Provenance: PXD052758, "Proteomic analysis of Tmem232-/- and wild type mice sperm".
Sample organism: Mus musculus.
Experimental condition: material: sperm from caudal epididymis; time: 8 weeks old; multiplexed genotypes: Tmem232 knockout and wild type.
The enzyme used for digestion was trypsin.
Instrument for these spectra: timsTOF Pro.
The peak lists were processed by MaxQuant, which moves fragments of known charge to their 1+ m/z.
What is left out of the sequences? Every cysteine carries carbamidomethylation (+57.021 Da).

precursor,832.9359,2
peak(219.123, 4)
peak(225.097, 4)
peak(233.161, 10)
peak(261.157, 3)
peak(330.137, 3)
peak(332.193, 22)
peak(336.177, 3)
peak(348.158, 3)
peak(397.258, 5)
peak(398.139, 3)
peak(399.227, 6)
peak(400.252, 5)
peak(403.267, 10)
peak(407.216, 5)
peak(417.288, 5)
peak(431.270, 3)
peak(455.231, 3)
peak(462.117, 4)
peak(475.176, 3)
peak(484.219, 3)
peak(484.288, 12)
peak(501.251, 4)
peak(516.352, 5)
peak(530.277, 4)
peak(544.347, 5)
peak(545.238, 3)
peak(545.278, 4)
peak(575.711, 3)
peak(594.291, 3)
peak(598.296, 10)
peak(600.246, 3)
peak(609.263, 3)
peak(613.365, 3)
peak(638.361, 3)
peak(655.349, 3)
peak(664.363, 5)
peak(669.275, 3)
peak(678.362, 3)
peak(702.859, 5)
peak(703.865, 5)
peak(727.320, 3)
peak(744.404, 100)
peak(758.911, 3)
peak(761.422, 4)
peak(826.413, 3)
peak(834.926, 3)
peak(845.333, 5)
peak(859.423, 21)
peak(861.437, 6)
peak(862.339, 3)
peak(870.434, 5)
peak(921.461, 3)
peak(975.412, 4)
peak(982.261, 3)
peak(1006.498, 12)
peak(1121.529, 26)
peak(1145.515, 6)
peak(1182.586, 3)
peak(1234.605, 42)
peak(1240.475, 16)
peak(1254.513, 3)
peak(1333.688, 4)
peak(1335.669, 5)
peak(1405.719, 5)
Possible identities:
1. LFAVLDFDPYSHIK (almost certain)
Theoretical neutral mass: 1663.8610 Da
Error: -2.2 ppm
Explained intensity: 63%
Backbone bonds with an ion: 9 of 13
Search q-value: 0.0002
Protein: Sterile alpha motif domain-containing protein 9-like (Samd9l, Q69Z37)
Location: 435-448
Taxon: Mus musculus
Precursor neutral mass: 1663.857 Da
Order not shown by the fragments: L1-F2, P9-Y10, H12-K14
Peak annotations: [(225.097, "int(SH)"), (233.161, "a2"), (261.157, "b2"), (332.193, "b3"), (348.158, "int(PYS)"), (397.258, "y3"), (403.267, "a4"), (431.270, "b4"), (484.288, "y4"), (516.352, "a5"), (544.347, "b5"), (598.296, "int(PYSHI)"), (702.859, "y12^2"), (744.404, "y6"), (859.423, "y7"), (921.461, "b8"), (1006.498, "y8"), (1121.529, "y9"), (1234.605, "y10"), (1333.688, "y11")]